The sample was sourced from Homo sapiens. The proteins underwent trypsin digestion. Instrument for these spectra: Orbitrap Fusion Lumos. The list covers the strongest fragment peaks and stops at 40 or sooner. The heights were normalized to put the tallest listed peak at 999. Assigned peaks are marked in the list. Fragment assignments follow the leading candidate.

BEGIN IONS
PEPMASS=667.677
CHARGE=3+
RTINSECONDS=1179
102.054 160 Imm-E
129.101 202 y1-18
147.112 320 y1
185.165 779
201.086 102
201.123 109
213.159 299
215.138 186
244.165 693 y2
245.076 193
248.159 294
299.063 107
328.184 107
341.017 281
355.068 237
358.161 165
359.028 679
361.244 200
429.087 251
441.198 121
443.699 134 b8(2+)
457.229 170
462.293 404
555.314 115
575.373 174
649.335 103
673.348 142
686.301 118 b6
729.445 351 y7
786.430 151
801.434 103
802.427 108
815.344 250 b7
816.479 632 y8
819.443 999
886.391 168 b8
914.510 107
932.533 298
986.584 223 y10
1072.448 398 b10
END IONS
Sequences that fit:
* DQQKDAEAEGLSGTTLLPK 99%
Elemental formula: C84H141N23O33
Calculated mass: 2000.0062 Da
Share of listed intensity explained: 34%
Bond coverage: 9 of 18
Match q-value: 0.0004
Protein's organism: Homo sapiens
Observed mass: 2000.009 Da